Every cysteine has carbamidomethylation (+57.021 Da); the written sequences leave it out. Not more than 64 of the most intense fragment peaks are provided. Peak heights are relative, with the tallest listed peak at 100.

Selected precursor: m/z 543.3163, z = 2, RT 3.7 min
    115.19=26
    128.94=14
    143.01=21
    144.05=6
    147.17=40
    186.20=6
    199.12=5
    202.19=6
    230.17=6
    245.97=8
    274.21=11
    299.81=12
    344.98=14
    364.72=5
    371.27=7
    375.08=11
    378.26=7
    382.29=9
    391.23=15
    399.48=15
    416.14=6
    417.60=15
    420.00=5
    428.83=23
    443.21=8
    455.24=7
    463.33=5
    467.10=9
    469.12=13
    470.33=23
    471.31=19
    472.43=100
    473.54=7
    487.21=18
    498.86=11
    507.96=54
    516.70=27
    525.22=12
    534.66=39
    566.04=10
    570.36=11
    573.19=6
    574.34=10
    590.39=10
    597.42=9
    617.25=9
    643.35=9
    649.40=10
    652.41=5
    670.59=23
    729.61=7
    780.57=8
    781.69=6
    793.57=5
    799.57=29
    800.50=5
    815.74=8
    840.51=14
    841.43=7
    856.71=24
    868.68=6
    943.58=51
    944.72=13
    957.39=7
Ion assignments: 115.19 is a2 | 143.01 is b2 | 147.17 is y1 | 202.19 is a3 | 230.17 is b3 | 416.14 is b5 | 428.83 is y8++ | 469.12 is b6-H2O | 472.43 is y9++ | 487.21 is b6 | 507.96 is y10++ | 534.66 is parent-H2O++ | 597.42 is b7-H2O | 652.41 is y6-H2O | 670.59 is y6 | 799.57 is y7 | 800.50 is y7 13C | 840.51 is b9 | 841.43 is b9 13C | 856.71 is y8 | 943.58 is y9 | 944.72 is y9 13C
Proposed sequence: AASGEAKPKVK
Match confidence: very strong
Modifications: none; Precursor mass error: -5.5 ppm; Bond coverage: 8 of 10; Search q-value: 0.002; Protein match: Histone H1.2 (H1-2, P16403); Order not shown by the fragments: K7-K9

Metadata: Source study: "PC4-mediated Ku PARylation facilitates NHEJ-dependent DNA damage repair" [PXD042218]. Sample origin: Homo sapiens. The study asks how the transcriptional cofactor PC4 promotes non-homologous end joining DNA repair and radioresistance in hepatocellular carcinoma cells. Endogenous PC4 was immunoprecipitated from Huh7 cells and its interacting proteins were identified by LC-MS/MS. Huh7 lysates immunoprecipitated with PC4 antibody; proteins reduced (DTT), alkylated (iodoacetamide), trypsin-digested, desalted on C18 ZipTips; nanoLC (EASY-nLC 1000) MS/MS on Orbitrap Fusion; Proteome Discoverer search against Swiss-Prot human. Experimental condition: strain: Huh7; material: cell lysate; treatment: immunoprecipitation with anti-PC4 antibody; extract: anti-PC4 immunoprecipitate. Proteins were proteolysed with trypsin. Instrument: Orbitrap Fusion (fragmentation by HCD). Fragment tolerance: 0.5 m/z.